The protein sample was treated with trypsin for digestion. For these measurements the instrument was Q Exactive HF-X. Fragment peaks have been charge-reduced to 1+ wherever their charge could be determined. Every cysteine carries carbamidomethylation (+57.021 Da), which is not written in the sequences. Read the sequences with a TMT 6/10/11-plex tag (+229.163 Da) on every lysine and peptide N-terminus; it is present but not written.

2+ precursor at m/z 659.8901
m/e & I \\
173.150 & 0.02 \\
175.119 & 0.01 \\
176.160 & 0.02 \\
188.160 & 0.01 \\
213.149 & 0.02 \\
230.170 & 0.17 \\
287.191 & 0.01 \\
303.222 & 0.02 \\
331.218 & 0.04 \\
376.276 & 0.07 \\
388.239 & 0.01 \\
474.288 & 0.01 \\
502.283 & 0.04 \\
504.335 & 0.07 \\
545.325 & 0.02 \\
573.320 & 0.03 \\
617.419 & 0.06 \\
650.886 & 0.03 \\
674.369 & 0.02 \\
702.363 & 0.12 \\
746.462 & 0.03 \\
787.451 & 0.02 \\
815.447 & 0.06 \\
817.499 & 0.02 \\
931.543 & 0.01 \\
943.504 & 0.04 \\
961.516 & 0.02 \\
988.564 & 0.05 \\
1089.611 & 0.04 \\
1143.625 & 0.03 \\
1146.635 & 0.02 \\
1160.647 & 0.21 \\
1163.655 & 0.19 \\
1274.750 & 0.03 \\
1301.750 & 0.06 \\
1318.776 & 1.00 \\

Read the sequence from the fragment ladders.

The uncharged mass of the precursor at m/z 659.8901 (2+) is 1317.766 Da.

y series read C-terminus first; origin at water plus a proton (19.018):
y1 376.276: +357.258 = K(+229.16)
y2 504.335: +128.059 = Q
y3 617.419: +113.084 = L/I
y4 746.462: +129.043 = E
y5 817.499: +71.037 = A
y6 931.543: +114.044 = N
y7 988.564: +57.021 = G
From the last y ion up to MH+: 330.21 = T with the terminal +229.16

Beginning at a proton (1.007), read the b ions from the N-terminus:
b1 331.218: +330.211 = T with the terminal +229.16
b2 388.239: +57.021 = G
b3 502.283: +114.044 = N
b4 573.320: +71.037 = A
b5 702.363: +129.043 = E
b6 815.447: +113.084 = L/I
b7 943.504: +128.057 = Q
From the final b ion to the whole peptide (MH+ minus water): 357.26 = K(+229.16)

Result: TGNAEIQK, 1317.766 Da (calculated). The ladders do not distinguish L from I.

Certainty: high
Labelled peaks: 230.170 [intact tag] | 303.222 [a1] | 331.218 [b1] | 376.276 [y1] | 388.239 [b2] | 474.288 [a3] | 502.283 [b3] | 504.335 [y2] | 545.325 [a4] | 573.320 [b4] | 617.419 [y3] | 650.886 [precursor-H2O 2+] | 674.369 [a5] | 702.363 [b5] | 746.462 [y4] | 787.451 [a6] | 815.447 [b6] | 817.499 [y5] | 931.543 [y6] | 943.504 [b7] | 988.564 [y7] | 1318.776 [precursor]